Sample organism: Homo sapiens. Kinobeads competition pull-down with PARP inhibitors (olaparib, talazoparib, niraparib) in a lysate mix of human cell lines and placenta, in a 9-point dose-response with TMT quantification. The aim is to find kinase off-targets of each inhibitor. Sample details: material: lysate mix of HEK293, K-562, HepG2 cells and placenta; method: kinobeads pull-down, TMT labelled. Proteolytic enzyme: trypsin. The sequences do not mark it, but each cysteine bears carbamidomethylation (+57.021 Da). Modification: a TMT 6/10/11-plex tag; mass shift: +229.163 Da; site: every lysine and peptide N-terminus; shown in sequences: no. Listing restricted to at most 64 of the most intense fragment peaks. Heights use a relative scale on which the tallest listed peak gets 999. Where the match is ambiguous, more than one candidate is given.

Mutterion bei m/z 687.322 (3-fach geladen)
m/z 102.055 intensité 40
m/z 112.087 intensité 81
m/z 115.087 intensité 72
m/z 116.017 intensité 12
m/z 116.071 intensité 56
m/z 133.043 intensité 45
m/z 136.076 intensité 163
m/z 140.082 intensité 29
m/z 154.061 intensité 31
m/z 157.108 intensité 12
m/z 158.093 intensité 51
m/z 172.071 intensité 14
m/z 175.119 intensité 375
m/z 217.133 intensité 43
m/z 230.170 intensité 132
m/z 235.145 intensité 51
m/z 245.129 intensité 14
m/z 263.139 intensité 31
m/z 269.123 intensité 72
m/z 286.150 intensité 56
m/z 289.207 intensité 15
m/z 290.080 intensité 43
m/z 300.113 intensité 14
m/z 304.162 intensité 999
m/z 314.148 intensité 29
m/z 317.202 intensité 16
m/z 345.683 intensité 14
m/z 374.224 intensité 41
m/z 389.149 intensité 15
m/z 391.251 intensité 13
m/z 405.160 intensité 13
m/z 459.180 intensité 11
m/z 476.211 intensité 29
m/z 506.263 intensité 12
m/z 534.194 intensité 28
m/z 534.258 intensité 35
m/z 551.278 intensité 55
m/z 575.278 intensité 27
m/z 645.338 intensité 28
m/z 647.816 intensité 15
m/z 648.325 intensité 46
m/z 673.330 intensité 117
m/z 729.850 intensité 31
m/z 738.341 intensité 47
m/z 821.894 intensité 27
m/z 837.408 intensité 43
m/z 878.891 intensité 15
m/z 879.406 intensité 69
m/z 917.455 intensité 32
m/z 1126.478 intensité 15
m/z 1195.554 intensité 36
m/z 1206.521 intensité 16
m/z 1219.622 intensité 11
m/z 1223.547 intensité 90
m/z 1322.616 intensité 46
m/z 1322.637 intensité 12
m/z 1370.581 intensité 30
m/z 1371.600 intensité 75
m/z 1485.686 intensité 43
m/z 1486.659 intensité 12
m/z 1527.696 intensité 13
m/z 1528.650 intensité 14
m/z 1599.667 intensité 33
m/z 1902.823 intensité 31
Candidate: SGCRPFCEVYVGDER
ID confidence: 99%
Molecular formula: C84[13C]4H135N24[15N]O28S2; Calculated mass: 2058.9454 Da; Matched intensity: 76%; Cleavages seen: 11 of 14; Source protein: Cyclin-G-associated kinase (GAK, O14976); Location: 593-607; Organism: Homo sapiens; Precursor neutral mass: 2058.944 Da
Fragment annotation: 102.055: imm E, 112.087: imm R-NH3, 133.043: imm C(cam), 136.076: imm Y, 157.108: y1-H2O+, 158.093: y1-NH3+, 175.119: y1+, 217.133: int(PF-CO), 230.170: tag ion, 235.145: int(VY-CO), 245.129: int(PF), 263.139: int(VY), 286.150: y2-H2O+, 289.207: a1+, 290.080: int(CE), 304.162: y2+, 317.202: b1+, 345.683: b4++, 374.224: b2+, 389.149: int(CEV), 405.160: int(PFC), 459.180: y4-NH3+, 476.211: y4+, 506.263: a3+, 534.258: b3+, 575.278: y5+, 673.330: b4-NH3+, 738.341: y6+, 837.408: y7+, 917.455: b6-NH3+, 1126.478: y9+, 1195.554: a8+, 1206.521: b8-NH3+, 1223.547: b8+, 1322.616: b9+, 1485.686: b10+